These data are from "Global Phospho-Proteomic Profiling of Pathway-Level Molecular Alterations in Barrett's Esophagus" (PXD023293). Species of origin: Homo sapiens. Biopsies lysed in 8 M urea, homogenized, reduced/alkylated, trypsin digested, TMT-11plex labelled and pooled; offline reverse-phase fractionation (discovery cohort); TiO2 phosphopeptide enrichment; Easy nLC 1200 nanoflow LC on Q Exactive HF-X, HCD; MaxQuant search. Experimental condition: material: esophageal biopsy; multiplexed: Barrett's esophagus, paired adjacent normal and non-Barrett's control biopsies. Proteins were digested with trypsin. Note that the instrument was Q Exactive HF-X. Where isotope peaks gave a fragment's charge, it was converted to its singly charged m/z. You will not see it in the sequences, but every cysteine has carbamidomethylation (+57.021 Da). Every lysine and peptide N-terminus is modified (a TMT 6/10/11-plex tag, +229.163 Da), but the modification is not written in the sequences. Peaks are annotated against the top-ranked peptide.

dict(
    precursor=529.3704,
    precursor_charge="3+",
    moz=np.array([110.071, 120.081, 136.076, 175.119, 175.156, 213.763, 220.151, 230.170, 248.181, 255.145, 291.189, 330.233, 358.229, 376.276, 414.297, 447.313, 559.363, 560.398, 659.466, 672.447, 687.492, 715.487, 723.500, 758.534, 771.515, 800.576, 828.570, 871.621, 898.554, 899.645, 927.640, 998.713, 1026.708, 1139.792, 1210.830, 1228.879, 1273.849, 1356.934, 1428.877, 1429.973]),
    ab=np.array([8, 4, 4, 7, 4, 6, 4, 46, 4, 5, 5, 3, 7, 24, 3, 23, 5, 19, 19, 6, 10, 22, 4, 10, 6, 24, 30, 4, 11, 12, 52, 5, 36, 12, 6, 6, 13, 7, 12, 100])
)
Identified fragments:
y1 +K	376.276
y2 +A	447.313
y3 +I	560.398
y4 +V	659.466
y4^2+	330.233
y5 +V	758.534
y6 +I	871.621
y7 +K	1228.879
b1 +Q	358.229
b2 +K	715.487
b3 +I	828.570
b4 +V	927.640
b5 +V	1026.708
b6 +I	1139.792
b7 +A	1210.830
a2	687.492
a3	800.576
a4	899.645
a5	998.713
cleaved tag	230.170
ID: QKIVVIAK
Match confidence: 0.99
Close rivals: none found
Modified residues: only the fixed ones
Precursor mass error: -0.4 ppm
Share of listed intensity explained: 63%
Cleavages seen: 7 of 7
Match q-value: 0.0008
Stretches of unproven order: none